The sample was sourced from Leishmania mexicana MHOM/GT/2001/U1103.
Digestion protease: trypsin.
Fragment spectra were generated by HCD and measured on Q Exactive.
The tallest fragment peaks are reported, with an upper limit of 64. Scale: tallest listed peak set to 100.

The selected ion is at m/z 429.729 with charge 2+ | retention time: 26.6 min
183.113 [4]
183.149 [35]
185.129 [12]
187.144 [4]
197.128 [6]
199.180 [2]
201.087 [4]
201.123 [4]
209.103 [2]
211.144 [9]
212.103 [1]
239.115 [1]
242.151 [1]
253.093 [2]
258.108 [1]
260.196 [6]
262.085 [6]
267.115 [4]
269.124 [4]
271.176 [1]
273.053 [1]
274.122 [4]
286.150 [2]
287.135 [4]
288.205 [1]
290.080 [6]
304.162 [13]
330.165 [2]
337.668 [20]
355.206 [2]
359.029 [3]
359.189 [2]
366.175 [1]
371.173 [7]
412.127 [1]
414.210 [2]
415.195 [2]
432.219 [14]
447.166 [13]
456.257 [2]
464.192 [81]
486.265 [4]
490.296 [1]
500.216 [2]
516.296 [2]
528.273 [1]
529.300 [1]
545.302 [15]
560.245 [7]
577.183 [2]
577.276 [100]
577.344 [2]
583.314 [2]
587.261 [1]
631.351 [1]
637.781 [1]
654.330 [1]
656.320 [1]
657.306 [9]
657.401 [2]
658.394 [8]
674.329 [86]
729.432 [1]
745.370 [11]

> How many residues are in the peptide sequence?
The peptide is 7 residues long.

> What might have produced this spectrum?
LAPLC(cam)ER
Reliability: confident
Close rivals: none

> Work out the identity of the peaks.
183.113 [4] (?)
183.149 [35] (int PL-CO)
185.129 [12] (b2)
187.144 [4] (?)
197.128 [6] (?)
199.180 [2] (?)
201.087 [4] (?)
201.123 [4] (?)
209.103 [2] (?)
211.144 [9] (int PL)
212.103 [1] (?)
239.115 [1] (?)
242.151 [1] (?)
253.093 [2] (?)
258.108 [1] (?)
260.196 [6] (?)
262.085 [6] (int C(cam)E-CO)
267.115 [4] (?)
269.124 [4] (?)
271.176 [1] (?)
273.053 [1] (?)
274.122 [4] (int LC(cam))
286.150 [2] (y2-H2O)
287.135 [4] (y2-NH3)
288.205 [1] (?)
290.080 [6] (int C(cam)E)
304.162 [13] (y2)
330.165 [2] (?)
337.668 [20] (y5 2+)
355.206 [2] (?)
359.029 [3] (?)
359.189 [2] (?)
366.175 [1] (?)
371.173 [7] (int PLC(cam))
412.127 [1] (?)
414.210 [2] (?)
415.195 [2] (?)
432.219 [14] (?)
447.166 [13] (y3-NH3)
456.257 [2] (?)
464.192 [81] (y3)
486.265 [4] (?)
490.296 [1] (?)
500.216 [2] (int PLC(cam)E)
516.296 [2] (?)
528.273 [1] (?)
529.300 [1] (?)
545.302 [15] (?)
560.245 [7] (y4-NH3)
577.183 [2] (?)
577.276 [100] (y4)
577.344 [2] (?)
583.314 [2] (?)
587.261 [1] (?)
631.351 [1] (?)
637.781 [1] (?)
654.330 [1] (?)
656.320 [1] (y5-H2O)
657.306 [9] (y5-NH3)
657.401 [2] (?)
658.394 [8] (?)
674.329 [86] (y5)
729.432 [1] (?)
745.370 [11] (y6)